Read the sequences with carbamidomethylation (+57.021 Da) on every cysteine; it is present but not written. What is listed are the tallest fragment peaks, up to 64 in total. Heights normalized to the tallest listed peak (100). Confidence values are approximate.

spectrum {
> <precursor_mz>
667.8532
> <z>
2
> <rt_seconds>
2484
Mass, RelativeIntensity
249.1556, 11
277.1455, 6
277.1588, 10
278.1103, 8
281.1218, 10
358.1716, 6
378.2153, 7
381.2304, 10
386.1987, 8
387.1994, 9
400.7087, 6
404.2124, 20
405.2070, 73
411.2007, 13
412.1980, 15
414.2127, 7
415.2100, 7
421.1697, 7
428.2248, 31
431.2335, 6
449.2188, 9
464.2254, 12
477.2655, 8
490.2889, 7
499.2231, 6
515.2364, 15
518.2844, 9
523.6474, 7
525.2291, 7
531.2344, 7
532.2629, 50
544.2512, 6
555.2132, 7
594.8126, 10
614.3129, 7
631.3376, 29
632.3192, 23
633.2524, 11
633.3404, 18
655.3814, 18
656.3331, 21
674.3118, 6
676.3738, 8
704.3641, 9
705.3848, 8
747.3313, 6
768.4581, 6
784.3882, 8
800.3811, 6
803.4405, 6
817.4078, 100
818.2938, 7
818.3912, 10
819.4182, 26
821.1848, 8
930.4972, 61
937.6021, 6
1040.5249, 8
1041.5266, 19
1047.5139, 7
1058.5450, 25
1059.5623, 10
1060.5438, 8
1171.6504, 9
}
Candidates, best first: {"YLQLWVQEQK": 0.99}
Elemental formula: C63H95N15O17 | Calculated monoisotopic mass: 1333.7030 Da | Intensity explained: 58% | Backbone bonds with an ion: 8 of 9 | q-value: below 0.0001 | Neutral mass: 1333.692 Da | Order not shown by the fragments: Q9-K10
Peak annotations:
a2	249.1556
b2	277.1588
y3-H2O	386.1987
b3-H2O	387.1994
y3	404.2124
b3	405.2070
int. WVQ	414.2127
int. QLW	428.2248
y4-NH3	515.2364
b4	518.2844
y4	532.2629
y5-NH3	614.3129
y5	631.3376
a5	676.3738
b5	704.3641
y6-NH3	800.3811
b6	803.4405
y6	817.4078
y7	930.4972
y8-H2O	1040.5249
y8-NH3	1041.5266
y8	1058.5450
b8	1060.5438
y9	1171.6504

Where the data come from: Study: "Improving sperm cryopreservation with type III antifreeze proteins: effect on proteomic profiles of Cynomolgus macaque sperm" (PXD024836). Sample details: organism: Macaca fascicularis; material: sperm. Digestion was done with trypsin. Measured on timsTOF Pro.